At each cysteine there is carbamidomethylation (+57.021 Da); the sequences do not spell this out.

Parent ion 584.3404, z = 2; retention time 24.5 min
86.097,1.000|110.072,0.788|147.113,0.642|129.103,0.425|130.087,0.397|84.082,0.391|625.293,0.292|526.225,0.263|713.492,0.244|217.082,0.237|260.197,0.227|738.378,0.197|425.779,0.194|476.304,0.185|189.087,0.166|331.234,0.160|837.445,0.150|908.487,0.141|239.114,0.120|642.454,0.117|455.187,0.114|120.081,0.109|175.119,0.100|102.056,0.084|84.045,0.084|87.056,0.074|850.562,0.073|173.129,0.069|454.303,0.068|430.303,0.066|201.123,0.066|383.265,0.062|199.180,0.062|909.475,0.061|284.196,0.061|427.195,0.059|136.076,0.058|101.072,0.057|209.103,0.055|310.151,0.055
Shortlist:
#1 SETHAVIVALK, 99%
Modifications: none | Molecular formula: C52H90N14O16 | Calculated monoisotopic mass: 1166.6659 Da | Mass error: +0.3 ppm | Share of listed intensity explained: 90% | Order not shown by the fragments: S1-E2
Peak labels: 86.10 immonium L/I; 110.07 immonium H; 147.11 y1; 129.10 y1-H2O; 130.09 y1-NH3; 84.08 immonium K-NH3; 625.29 b6; 526.23 b5; 713.49 y7; 217.08 b2; 260.20 y2; 738.38 b7; 425.78 y8 2+; 476.30 y9 2+; 189.09 a2; 331.23 y3; 837.45 b8; 908.49 b9; 239.11 internal TH; 642.45 y6; 455.19 b4; 102.06 immonium E; 84.05 immonium E-H2O; 430.30 y4; 383.27 internal AVIV; 284.20 internal AVI; 427.20 a4; 209.10 internal HA; 310.15 internal THA

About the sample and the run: Protease: trypsin. Fragmentation | HCD.